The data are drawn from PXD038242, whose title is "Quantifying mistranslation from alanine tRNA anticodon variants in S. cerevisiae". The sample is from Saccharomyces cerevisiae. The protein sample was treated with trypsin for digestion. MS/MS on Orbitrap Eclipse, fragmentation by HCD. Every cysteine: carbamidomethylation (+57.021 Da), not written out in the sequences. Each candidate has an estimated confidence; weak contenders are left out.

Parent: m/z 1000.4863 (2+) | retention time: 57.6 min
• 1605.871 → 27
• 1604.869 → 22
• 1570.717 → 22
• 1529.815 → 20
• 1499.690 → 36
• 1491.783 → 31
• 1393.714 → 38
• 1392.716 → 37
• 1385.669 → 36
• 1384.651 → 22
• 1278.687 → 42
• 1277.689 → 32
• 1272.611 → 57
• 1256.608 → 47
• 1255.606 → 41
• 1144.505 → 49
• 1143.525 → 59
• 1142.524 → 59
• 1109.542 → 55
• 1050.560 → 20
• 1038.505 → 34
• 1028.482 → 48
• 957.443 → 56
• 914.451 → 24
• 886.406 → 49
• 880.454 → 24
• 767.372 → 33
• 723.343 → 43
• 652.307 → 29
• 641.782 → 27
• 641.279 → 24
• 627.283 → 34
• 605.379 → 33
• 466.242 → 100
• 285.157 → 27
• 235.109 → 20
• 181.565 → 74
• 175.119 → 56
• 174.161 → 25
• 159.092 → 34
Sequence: K[Acetyl]NSDQLYASCADFK[Acetyl]IR
Estimated probability: 0.40
Marked peaks:
• 1605.871 → 27 <?>
• 1604.869 → 22 <?>
• 1570.717 → 22 <?>
• 1529.815 → 20 <?>
• 1499.690 → 36 <?>
• 1491.783 → 31 <?>
• 1393.714 → 38 <?>
• 1392.716 → 37 <?>
• 1385.669 → 36 <?>
• 1384.651 → 22 <?>
• 1278.687 → 42 <?>
• 1277.689 → 32 <?>
• 1272.611 → 57 <y10>
• 1256.608 → 47 <?>
• 1255.606 → 41 <?>
• 1144.505 → 49 <?>
• 1143.525 → 59 <?>
• 1142.524 → 59 <?>
• 1109.542 → 55 <y9>
• 1050.560 → 20 <?>
• 1038.505 → 34 <y8>
• 1028.482 → 48 <?>
• 957.443 → 56 <?>
• 914.451 → 24 <?>
• 886.406 → 49 <?>
• 880.454 → 24 <?>
• 767.372 → 33 <?>
• 723.343 → 43 <?>
• 652.307 → 29 <?>
• 641.782 → 27 <?>
• 641.279 → 24 <?>
• 627.283 → 34 <?>
• 605.379 → 33 <y4>
• 466.242 → 100 <?>
• 285.157 → 27 <b2>
• 235.109 → 20 <?>
• 181.565 → 74 <?>
• 175.119 → 56 <y1>
• 174.161 → 25 <?>
• 159.092 → 34 <?>